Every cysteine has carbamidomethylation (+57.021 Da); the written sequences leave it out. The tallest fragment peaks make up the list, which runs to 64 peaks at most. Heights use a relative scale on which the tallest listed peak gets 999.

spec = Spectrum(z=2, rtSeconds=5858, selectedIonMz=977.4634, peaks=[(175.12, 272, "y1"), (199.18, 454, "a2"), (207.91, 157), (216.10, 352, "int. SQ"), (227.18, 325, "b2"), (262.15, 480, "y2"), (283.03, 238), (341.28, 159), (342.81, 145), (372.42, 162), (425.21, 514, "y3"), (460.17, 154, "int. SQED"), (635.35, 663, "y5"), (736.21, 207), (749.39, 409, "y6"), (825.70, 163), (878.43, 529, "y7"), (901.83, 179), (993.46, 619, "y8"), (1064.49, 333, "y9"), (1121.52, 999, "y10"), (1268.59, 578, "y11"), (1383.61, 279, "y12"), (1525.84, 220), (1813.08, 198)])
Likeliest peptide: LISQEDFGADENPLYSR (prob. 99%)
Modified residues: none
Elemental formula: C85H128N22O31
Mass error: +0.3 ppm
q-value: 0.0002
Protein: C-type lectin domain family 4 member M-like (LOC115566269, A0A671U7I0)
Residues: 18-34
Neutral mass: 1952.912 Da
Order not shown by the fragments: S3-E5, P13-L14

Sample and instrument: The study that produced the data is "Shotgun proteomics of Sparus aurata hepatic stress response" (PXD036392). Origin (species): Sparus aurata. Experimental condition: material: liver; trial: hypoxia; time: 48 h. Proteolysis was carried out with trypsin. The measurements were made on Q Exactive.